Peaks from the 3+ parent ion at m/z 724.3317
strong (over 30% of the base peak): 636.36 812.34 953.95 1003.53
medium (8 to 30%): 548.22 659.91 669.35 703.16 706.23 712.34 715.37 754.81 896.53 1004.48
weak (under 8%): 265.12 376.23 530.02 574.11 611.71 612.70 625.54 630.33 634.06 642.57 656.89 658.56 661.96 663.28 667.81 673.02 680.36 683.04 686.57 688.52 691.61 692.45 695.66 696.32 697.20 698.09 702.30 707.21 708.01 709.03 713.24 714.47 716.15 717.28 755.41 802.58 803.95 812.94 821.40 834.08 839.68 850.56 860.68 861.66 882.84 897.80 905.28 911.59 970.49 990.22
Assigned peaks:
| m/z | ion |
|---|---|
| 265.12 | y2+ |
| 548.22 | y5+ |
| 663.28 | y6+ |
| 636.36 | y11++ |
| 754.81 | b10++ |
| 812.34 | b11++ |
| 896.53 | b13++ |
| 953.95 | b14++ |
| 1003.53 | b15++ |
| 669.35 | b15+++ |
Top candidate: (tmt)-FWAHEHWGLDDPADVM(ox)
Certainty: high
PTMs: a TMT 6/10/11-plex tag on the N-terminus and oxidation on M16
Chemical formula: C97[13C]4H136N23[15N]O28S
Mass error: -2.2 ppm
Cleavages seen: 6 of 15
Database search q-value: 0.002
Protein: 4-aminobutyrate aminotransferase, mitochondrial (Abat, P50554)
Location: 338-353
Cleavage: one end was not made by the enzyme
Order not fixed by the main ion series: F1-E5, H6-D10, P12-A13

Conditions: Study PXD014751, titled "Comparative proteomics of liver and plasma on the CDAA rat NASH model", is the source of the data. The biological source of the sample is Rattus norvegicus. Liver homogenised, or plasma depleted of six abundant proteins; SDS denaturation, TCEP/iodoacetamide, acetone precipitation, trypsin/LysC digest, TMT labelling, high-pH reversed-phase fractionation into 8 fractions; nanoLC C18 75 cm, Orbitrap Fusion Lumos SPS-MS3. The digest was prepared with trypsin. The mass spectrometer used was Orbitrap Fusion Lumos, with CID as the fragmentation method. Fragments were measured at unit resolution, so match them within 0.5 m/z.